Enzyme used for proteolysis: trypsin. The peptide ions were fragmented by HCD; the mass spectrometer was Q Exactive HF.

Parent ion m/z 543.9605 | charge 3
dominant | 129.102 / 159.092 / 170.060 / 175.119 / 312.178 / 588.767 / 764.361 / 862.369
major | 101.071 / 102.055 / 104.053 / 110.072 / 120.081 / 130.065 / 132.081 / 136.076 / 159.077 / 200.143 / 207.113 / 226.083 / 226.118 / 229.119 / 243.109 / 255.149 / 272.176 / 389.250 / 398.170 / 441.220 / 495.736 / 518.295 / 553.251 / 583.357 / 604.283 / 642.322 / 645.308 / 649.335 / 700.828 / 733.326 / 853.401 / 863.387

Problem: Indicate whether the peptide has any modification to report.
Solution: None.

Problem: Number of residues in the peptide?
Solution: It contains 14 residues.

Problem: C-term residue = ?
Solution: R = arginine.

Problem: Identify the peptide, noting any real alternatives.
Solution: KLVNQPSVDMELTR
Chance of being right: 0.99
Lower-ranked matches: none

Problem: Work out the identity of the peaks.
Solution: 101.07 is imm Q | 102.06 is imm E | 104.05 is imm M | 175.12 is y1 | 389.25 is y3 | 518.30 is y4 | 583.36 is b5 | 645.31 is y11++ | 649.34 is y5 | 764.36 is y6

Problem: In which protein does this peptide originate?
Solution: Isochorismatase domain-containing protein 1 (Dmel\CG3663, Q9W127), residues 183 to 196.

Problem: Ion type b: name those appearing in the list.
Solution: b5.

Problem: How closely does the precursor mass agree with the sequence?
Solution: Expected m/z 543.9591; deviation +2.5 ppm.